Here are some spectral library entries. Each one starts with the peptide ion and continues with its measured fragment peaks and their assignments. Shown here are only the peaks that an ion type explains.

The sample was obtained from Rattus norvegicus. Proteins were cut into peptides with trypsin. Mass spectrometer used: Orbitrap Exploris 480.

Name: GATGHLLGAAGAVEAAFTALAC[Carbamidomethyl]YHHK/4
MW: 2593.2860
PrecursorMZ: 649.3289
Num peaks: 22
120.08 100 imm(F)
129.07 18 b(2)
129.10 65 y(1)-H2O
136.08 59 imm(Y)
147.11 22 y(1)
242.15 12 internal LGA
272.12 12 internal EAA
284.17 17 y(2)
300.16 19 internal AVE
421.23 11 y(3)
707.38 22 b(8)
744.32 20 y(5)
778.42 38 b(9)
809.40 14 y(14)++
815.36 60 y(6)
906.48 44 b(11)
928.45 36 y(7)
977.52 51 b(12)
999.48 36 y(8)
1100.53 39 y(9)
1247.60 25 y(10)
1518.72 22 y(13)
ID confidence: 99%

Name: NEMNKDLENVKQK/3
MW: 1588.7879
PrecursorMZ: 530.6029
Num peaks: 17
129.10 100 y(1)-H2O
147.11 35 y(1)
216.10 20 a(2)
244.09 14 b(2)
258.15 13 y(2)-NH3
275.17 8 y(2)
403.27 10 y(3)
502.33 5 y(4)
616.38 11 y(5)
732.30 4 b(6)
745.42 8 y(6)
858.51 6 y(7)
973.53 8 y(8)
1101.63 5 y(9)
1215.67 7 y(10)
1346.71 9 y(11)
1475.76 4 y(12)
ID confidence: 99%

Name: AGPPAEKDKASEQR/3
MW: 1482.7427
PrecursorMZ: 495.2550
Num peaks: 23
129.07 15 b(2)
175.12 25 y(1)
226.12 10 b(3)
287.14 5 y(5)-NH3++
298.14 6 internal PAE
303.18 15 y(2)
420.22 15 y(11)+++
432.22 8 y(3)
439.22 5 b(9)-NH3++
452.57 32 y(12)+++
452.90 43 y(12)+++ isotope
519.25 19 y(4)
590.29 19 y(5)
669.36 8 internal PAEKDK
718.39 9 y(6)
833.41 14 y(7)
877.44 14 b(9)-NH3
961.51 13 y(8)
1090.55 8 y(9)
1161.59 15 y(10)
1258.64 100 y(11)
1355.69 18 y(12)
1412.71 6 y(13)
ID confidence: 99%

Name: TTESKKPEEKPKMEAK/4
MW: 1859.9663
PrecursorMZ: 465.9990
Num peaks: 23
129.10 100 y(1)-H2O
130.09 32 y(1)-NH3
147.11 18 y(1)
175.11 20 a(2)
203.10 16 b(2)
218.15 18 y(2)
258.14 3 b(7)+++
352.19 5 y(6)++
356.15 4 internal PEE
396.21 6 y(10)+++
478.23 5 y(4)
480.76 3 y(8)++
484.24 2 internal KPEE
536.28 3 y(9)-H2O++
557.28 3 internal PKMEA
606.32 3 y(5)
703.38 19 y(6)
1186.62 19 y(10)
1314.70 8 y(11)
1529.84 14 y(13)
1640.87 11 y(14)-H2O
1658.88 5 y(14)
1759.92 11 y(15)
ID confidence: 99%